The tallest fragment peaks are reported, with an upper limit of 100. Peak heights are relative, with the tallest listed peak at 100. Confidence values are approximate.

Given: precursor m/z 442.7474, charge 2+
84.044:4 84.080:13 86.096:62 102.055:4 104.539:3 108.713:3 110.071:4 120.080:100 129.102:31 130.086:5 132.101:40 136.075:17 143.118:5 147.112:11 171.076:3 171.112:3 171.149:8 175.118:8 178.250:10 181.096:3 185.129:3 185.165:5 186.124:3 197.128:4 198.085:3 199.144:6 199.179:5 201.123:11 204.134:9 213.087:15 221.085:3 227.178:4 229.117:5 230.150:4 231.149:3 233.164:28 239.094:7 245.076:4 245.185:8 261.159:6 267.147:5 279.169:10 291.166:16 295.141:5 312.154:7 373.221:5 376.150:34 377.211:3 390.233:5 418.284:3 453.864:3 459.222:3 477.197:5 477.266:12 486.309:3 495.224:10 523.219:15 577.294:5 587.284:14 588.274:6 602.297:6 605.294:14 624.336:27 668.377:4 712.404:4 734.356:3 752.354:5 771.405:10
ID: LFFSVSGK (prob. 99%)
Chemical formula: C43H65N9O11 | Error: -0.1 ppm | Explained intensity: 47% | Bond coverage: 7 of 7 | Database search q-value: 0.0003 | Stretches of unproven order: none
Assigned peaks: immonium K-17 = 84.08, immonium L/I = 86.10, immonium F = 120.08, y1-18 = 129.10, y1-17 = 130.09, y1 = 147.11, y2-18 = 186.12, y2 = 204.13, a2 = 233.16, b2 = 261.16, y3 = 291.17, y4 = 390.23, y5 = 477.27, y6 = 624.34, y7 = 771.41

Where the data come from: Recorded for this sample: organism: Saccharomyces cerevisiae. Proteins were subjected to digestion with trypsin. The fragments were produced by HCD.